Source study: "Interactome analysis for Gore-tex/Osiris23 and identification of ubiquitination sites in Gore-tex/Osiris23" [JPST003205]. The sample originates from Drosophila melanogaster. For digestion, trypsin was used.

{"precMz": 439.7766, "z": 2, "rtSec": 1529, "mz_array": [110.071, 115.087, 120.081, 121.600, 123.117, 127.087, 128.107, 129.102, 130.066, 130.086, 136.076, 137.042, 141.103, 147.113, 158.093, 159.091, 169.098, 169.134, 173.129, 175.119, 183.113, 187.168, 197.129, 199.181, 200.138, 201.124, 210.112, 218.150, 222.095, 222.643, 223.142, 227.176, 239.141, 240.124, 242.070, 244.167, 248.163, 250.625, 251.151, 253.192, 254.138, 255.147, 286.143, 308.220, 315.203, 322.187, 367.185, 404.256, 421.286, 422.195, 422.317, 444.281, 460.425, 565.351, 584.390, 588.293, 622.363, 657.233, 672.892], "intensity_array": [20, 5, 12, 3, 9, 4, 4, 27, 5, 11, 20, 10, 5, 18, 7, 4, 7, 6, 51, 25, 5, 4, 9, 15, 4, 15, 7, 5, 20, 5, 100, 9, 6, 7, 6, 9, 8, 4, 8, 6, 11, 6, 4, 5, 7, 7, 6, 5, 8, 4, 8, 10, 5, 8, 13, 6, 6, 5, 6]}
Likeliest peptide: SIIHLAPK [probable]
Formula: C41H71N11O10; Backbone bonds with an ion: 5 of 7; Stretches of unproven order: S1-I2, H4-L5
Peak identities:
ion	m/z
y1 +K	147.113
y2 +P	244.167
y3 +A	315.203
y5 +HL	565.351
b2 +SI	201.124
y1-H2O	129.102
y1-NH3	130.086
b2-H2O	183.113
a2	173.129
internal HLA	322.187
Imm-H	110.071